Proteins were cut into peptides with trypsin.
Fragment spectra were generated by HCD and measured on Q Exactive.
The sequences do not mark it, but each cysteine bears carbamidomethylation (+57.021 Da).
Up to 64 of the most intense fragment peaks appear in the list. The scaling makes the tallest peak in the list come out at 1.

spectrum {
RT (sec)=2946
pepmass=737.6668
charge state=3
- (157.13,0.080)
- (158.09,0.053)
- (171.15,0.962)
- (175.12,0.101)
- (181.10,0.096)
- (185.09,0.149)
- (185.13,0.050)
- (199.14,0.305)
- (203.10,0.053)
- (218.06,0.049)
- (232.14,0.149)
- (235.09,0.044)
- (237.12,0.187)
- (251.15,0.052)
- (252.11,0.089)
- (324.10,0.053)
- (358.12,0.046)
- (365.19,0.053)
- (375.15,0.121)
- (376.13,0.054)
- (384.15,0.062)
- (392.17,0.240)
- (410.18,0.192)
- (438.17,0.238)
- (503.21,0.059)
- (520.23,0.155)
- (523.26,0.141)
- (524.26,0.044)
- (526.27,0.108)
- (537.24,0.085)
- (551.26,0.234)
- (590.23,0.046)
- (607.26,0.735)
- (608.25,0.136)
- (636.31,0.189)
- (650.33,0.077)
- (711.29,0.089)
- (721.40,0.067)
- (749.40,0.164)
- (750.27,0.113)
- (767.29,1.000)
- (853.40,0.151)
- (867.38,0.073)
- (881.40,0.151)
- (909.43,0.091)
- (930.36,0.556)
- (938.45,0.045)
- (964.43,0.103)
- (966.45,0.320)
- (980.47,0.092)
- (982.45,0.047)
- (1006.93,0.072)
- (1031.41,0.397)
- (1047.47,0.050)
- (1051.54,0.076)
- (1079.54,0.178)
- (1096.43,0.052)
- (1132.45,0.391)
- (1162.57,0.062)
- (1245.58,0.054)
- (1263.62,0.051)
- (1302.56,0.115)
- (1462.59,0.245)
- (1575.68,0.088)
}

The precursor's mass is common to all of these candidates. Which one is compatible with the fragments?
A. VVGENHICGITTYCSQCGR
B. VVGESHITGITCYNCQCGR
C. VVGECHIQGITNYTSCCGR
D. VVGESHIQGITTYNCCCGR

A, namely VVGENHICGITTYCSQCGR.

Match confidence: very strong, 99%
Interpreted peaks:
- 175.12: y1 +R
- 232.14: y2 +G
- 392.17: y3 +C
- 520.23: y4 +Q
- 607.26: y5 +S
- 767.29: y6 +C
- 384.15: y6++
- 930.36: y7 +Y
- 1031.41: y8 +T
- 1132.45: y9 +T
- 1302.56: y11 +GI
- 1462.59: y12 +C
- 1575.68: y13 +I
- 1006.93: y17++
- 199.14: b2 +VV
- 636.31: b6
- 749.40: b7 +I
- 909.43: b8 +C
- 966.45: b9 +G
- 1079.54: b10 +I
- 158.09: y1-NH3
- 375.15: y3-NH3
- 503.21: y4-NH3
- 590.23: y5-NH3
- 750.27: y6-NH3
- 1162.57: b11-H2O
- 1263.62: b12-H2O
- 171.15: a2
- 721.40: a7
- 938.45: a9
- 1051.54: a10
- 185.09: int(TT-H2O)
- 203.10: int(TT)
- 218.06: int(CG)
- 251.15: int(HI)
- 252.11: int(NH)
- 324.10: int(YC)
- 358.12: int(CSQ-H2O)
- 365.19: int(NHI)
- 376.13: int(CSQ)
- 438.17: int(GENH)